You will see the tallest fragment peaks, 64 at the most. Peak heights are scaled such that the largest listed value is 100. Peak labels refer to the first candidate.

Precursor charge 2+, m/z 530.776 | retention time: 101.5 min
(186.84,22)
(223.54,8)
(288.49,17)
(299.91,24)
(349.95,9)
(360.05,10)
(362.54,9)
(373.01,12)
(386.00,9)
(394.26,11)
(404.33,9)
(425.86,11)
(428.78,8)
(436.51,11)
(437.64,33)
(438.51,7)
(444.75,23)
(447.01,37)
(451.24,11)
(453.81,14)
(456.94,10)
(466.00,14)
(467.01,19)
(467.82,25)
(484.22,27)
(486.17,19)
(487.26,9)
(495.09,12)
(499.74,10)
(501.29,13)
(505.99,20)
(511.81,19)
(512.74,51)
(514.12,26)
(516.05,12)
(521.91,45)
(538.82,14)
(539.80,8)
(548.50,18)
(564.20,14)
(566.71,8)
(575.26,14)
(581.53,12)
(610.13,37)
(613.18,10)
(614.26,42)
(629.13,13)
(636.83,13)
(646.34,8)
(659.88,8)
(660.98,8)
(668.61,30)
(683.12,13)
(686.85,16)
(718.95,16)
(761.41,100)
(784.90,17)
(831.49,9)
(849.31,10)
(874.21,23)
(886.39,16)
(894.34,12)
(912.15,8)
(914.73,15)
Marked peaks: {"186.84": "b2", "299.91": "b3", "437.64": "y6++", "447.01": "b4", "451.24": "y3", "521.91": "parent-H2O++", "610.13": "b5", "614.26": "y4", "761.41": "y5", "874.21": "y6", "886.39": "b7"}
Match: GELFYYIR - confident
Modifications: none
Intensity explained: 34%
Backbone bonds with an ion: 5 of 7
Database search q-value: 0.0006
From protein: Nickel-dependent hydrogenase large subunit (Defa_06480, A0ABQ0E623)
Position in protein: 302-309
Taxon: Desulfovibrio falkowii
Measured neutral mass: 1059.537 Da
Order taken from the database: G1-E2, Y6-I7

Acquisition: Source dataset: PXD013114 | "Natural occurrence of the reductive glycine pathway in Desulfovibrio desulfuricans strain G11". The sample analysed here came from Desulfovibrio falkowii. Conditions of this sample: strain: G11 (DSM 7057); material: cells; medium: heterotrophic (acetate/H2/CO2/sulphate); time: late exponential phase. The proteins were cleaved with trypsin. MS/MS on LTQ Orbitrap, fragmentation by CID. Fragment m/z values are accurate only to about 0.5.